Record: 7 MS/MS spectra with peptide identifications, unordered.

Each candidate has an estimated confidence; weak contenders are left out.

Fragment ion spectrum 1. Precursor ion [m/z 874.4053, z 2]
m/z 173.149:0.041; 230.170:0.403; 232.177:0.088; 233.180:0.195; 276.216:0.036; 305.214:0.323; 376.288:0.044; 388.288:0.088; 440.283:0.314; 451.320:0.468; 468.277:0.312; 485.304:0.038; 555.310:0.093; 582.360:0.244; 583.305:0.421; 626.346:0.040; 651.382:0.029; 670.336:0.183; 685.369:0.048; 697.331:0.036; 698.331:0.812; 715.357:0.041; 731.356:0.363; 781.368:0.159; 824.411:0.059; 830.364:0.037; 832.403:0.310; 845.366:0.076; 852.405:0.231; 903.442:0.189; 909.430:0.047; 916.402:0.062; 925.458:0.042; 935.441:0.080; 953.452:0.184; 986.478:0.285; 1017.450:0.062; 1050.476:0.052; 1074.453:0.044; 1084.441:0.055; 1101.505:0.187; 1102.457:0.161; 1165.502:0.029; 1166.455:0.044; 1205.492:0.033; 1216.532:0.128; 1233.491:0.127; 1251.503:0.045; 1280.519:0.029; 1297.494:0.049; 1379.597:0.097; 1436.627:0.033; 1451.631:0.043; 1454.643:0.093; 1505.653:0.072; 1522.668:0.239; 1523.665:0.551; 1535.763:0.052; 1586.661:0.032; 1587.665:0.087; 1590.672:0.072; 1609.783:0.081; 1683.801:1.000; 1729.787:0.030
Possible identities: {"[+304.2071]-YDDM[+15.9949]ATC[+45.9877]MK[+304.2071]": 0.90}
Protein: 14-3-3 protein theta (Ywhaq, P68254)
Location: 19-27
Matched peaks:
305.214	tag ion
440.283	a1
451.320	y1
468.277	b1
555.310	a2
582.360	y2
583.305	b2
670.336	a3
698.331	b3
731.356	y3
781.368	b4-64
832.403	y4
845.366	b4
852.405	b5-64
903.442	y5
916.402	b5
953.452	b6-64
986.478	y6-64
1017.450	b6
1050.476	y6
1101.505	y7-64
1102.457	b7-64
1165.502	y7
1166.455	b7
1216.532	y8-64
1233.491	b8-64
1280.519	y8
1297.494	b8

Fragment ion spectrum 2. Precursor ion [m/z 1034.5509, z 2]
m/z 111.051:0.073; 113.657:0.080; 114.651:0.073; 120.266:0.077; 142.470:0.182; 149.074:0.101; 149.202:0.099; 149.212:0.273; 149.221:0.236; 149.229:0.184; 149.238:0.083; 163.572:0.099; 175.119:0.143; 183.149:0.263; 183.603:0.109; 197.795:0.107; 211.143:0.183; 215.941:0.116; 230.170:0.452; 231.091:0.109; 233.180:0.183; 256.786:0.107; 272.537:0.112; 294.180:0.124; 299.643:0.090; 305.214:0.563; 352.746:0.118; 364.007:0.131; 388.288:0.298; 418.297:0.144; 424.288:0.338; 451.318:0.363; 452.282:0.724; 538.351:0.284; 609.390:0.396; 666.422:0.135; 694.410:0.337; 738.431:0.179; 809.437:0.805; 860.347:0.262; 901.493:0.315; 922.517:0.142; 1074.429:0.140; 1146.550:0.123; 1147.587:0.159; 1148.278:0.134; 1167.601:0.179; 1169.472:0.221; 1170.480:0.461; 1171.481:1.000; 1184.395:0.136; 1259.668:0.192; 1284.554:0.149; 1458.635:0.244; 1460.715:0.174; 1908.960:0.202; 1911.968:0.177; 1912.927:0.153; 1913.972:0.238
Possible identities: {"(tmtpro)-FIEDLNMYEASK(tmtpro)": 0.99}
Modified residues: a TMTpro tag on the N-terminus and a TMTpro tag on K12
Cleavages seen: 9 of 11
Protein: LIM domain-containing protein 1 (Limd1, Q9QXD8)
Location: 14-25
Matched peaks:
305.214	tag ion
424.288	a1
451.318	y1
452.282	b1
538.351	y2
609.390	y3
666.422	a3
694.410	b3
738.431	y4
809.437	b4
901.493	y5
922.517	b5
1167.601	b7
1259.668	y8

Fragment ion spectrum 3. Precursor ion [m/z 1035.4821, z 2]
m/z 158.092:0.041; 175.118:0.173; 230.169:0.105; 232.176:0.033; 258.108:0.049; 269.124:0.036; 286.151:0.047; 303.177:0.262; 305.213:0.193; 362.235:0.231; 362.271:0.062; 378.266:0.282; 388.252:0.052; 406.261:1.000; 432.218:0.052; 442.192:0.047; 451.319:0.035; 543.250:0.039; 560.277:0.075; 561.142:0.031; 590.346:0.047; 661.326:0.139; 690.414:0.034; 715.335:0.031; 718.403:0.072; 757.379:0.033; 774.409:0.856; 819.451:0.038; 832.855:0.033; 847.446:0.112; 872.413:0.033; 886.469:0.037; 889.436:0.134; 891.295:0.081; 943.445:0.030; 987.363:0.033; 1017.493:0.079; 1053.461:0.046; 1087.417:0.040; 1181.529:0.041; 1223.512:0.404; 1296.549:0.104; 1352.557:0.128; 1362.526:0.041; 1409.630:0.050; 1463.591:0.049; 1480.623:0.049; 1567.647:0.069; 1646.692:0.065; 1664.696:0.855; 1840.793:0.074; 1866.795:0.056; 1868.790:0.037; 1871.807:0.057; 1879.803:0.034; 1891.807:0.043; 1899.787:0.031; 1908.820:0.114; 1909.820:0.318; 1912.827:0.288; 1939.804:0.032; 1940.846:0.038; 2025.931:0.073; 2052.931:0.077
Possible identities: {"[+304.2071]-TPSQEGC[+45.9877]QDLTQEQR": 0.90}
Protein: Peroxisomal ATPase PEX1 (Pex1, Q5BL07)
Location: 1180-1194
Matched peaks:
158.092	y1-17
175.118	y1
258.108	int QE
286.151	y2-17
303.177	y2
305.213	tag ion
378.266	a1
406.261	b1
432.218	y3
442.192	int PSQE
543.250	y4-17
560.277	y4
590.346	b3
661.326	y5
690.414	a4
718.403	b4
757.379	y6-17
774.409	y6
819.451	a5
832.855	y14^2+
847.446	b5
872.413	y7-17
889.436	y7
1017.493	y8
1053.461	b7
1181.529	b8
1223.512	y10
1296.549	b9
1352.557	y11
1409.630	b10
1463.591	y12-17
1480.623	y12
1567.647	y13
1646.692	y14-18
1664.696	y14

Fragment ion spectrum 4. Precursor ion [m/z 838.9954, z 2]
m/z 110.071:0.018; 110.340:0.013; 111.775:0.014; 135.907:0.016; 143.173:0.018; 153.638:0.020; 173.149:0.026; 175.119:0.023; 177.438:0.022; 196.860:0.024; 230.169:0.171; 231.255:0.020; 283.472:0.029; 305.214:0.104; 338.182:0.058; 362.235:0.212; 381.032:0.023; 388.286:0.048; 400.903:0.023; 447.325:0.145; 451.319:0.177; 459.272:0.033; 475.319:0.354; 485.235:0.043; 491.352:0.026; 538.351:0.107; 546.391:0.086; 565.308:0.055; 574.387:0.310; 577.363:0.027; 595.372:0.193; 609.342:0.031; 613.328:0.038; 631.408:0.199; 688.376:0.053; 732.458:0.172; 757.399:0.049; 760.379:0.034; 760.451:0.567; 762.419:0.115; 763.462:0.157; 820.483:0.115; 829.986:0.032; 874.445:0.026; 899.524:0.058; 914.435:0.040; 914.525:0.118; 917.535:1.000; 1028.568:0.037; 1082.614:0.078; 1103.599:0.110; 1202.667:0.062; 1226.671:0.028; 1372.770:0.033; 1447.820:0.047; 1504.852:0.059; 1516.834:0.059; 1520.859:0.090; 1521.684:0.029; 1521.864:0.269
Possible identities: {"(tmtpro)-GLVGEPGPAGSK(tmtpro)": 0.99}
Modified residues: a TMTpro tag on the N-terminus and a TMTpro tag on K12
Cleavages seen: 10 of 11
Protein: Collagen alpha-2(I) chain (Col1a2, Q01149)
Location: 349-360
Matched peaks:
305.214	tag ion
362.235	b1
447.325	a2
451.319	y1
459.272	y7^2+
475.319	b2
538.351	y2
546.391	a3
574.387	b3
577.363	y3-18
595.372	y3
631.408	b4
732.458	a5
760.451	b5
763.462	y5
820.483	y6
829.986	precursor-18^2+
899.524	y7-18
914.525	b7
917.535	y7
1028.568	y8-18
1082.614	b9
1103.599	y9
1202.667	y10
1226.671	b11

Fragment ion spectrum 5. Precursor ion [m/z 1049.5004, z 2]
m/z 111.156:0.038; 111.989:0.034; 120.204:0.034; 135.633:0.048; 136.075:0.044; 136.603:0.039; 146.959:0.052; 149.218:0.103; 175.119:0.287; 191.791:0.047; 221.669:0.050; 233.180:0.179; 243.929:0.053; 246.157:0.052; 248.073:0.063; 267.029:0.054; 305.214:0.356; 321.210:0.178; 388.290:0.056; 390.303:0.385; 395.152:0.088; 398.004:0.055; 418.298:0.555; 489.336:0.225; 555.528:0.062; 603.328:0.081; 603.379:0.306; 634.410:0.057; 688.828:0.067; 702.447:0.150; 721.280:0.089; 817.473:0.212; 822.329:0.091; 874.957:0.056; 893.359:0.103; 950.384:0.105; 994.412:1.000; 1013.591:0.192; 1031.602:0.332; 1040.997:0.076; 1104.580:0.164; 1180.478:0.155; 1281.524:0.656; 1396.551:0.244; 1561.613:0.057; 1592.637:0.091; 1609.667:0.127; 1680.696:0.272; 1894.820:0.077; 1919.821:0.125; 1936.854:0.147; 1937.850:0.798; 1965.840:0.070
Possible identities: {"[+304.2071]-IANVDTADTATYYC[+45.9877]AR": 0.90}
Protein: Immunoglobulin heavy variable 8-8 (Ighv8-8, A0A0A6YXQ0)
Location: 103-118
Matched peaks:
136.075	immonium Y
175.119	y1
246.157	y2
305.214	tag ion
390.303	a1
395.152	y3
418.298	b1
489.336	b2
603.379	b3
702.447	b4
721.280	y5
817.473	b5
822.329	y6
893.359	y7
994.412	y8
1104.580	b8
1180.478	y10
1281.524	y11
1396.551	y12
1592.637	y14-17
1609.667	y14
1680.696	y15

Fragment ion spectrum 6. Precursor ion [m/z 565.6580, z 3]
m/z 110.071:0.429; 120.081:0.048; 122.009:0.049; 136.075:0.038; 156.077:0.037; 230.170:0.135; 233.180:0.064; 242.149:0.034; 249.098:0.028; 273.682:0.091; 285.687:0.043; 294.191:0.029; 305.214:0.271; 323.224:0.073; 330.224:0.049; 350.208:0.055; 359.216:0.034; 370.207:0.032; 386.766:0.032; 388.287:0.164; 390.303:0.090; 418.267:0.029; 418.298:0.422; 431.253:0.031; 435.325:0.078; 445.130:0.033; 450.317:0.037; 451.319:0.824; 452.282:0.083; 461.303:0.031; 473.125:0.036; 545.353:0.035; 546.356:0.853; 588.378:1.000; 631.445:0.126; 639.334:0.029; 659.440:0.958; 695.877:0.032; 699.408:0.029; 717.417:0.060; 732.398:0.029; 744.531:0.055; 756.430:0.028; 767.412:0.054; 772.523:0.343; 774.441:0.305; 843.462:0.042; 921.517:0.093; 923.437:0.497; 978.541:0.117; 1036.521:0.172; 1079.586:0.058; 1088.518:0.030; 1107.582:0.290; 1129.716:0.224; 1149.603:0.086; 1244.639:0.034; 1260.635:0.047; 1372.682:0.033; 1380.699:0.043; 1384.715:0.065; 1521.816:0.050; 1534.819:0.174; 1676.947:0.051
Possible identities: {"[+304.2071]-LQLLC[+45.9877]GEHK[+304.2071]": 0.90}
Protein: Metaxin-1 (Mtx1, P47802)
Location: 151-159
Matched peaks:
110.071	immonium H
242.149	int QL
305.214	tag ion
350.208	y3-18^2+
359.216	y3^2+
390.303	a1
418.298	b1
451.319	y1
473.125	int C[+45.9877]GEH
546.356	b2
588.378	y2
631.445	a3
639.334	y8^2+
659.440	b3
699.408	y3-18
717.417	y3
744.531	a4
756.430	y4-18
772.523	b4
774.441	y4
921.517	b5
923.437	y5
978.541	b6
1036.521	y6
1079.586	a7
1107.582	b7
1149.603	y7
1244.639	b8
1260.635	y8-17

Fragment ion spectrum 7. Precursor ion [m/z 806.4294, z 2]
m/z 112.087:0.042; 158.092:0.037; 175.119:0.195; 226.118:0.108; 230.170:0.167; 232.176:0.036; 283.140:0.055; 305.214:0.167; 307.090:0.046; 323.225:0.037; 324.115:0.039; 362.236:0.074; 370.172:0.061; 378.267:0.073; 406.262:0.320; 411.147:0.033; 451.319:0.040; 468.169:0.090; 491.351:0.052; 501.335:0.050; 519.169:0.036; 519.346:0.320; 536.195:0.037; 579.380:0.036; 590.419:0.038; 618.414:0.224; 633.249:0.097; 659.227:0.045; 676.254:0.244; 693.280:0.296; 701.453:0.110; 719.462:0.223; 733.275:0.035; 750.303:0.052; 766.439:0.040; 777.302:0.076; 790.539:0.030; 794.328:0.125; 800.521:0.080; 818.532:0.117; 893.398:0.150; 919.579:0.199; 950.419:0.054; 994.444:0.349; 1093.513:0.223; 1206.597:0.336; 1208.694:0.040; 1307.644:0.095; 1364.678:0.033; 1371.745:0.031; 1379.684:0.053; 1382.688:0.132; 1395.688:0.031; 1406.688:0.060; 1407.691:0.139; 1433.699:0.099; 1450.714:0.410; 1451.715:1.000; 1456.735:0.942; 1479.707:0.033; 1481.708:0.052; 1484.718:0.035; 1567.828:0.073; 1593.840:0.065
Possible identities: {"[+304.2071]-TLVTVTPQGSC[+45.9877]R": 0.90}
Protein: Cartilage intermediate layer protein 2 (Cilp2, D3Z7H8)
Location: 1014-1025
Matched peaks:
112.087	immonium R-17
158.092	y1-17
175.119	y1
226.118	int PQ
283.140	int PQG
305.214	tag ion
307.090	y2-17
324.115	y2
370.172	int PQGS
378.267	a1
406.262	b1
411.147	y3
468.169	y4
491.351	a2
501.335	b2-18
519.169	int PQGSC[+45.9877]
519.346	b2
590.419	a3
618.414	b3
676.254	y6-17
693.280	y6
701.453	b4-18
719.462	b4
777.302	y7-17
790.539	a5
794.328	y7
800.521	b5-18
818.532	b5
893.398	y8
919.579	b6
994.444	y9
1093.513	y10
1206.597	y11

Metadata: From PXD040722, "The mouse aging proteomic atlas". The sample under study is from Mus musculus. Cleavage enzyme: trypsin. Analysis was carried out on Orbitrap Fusion Lumos.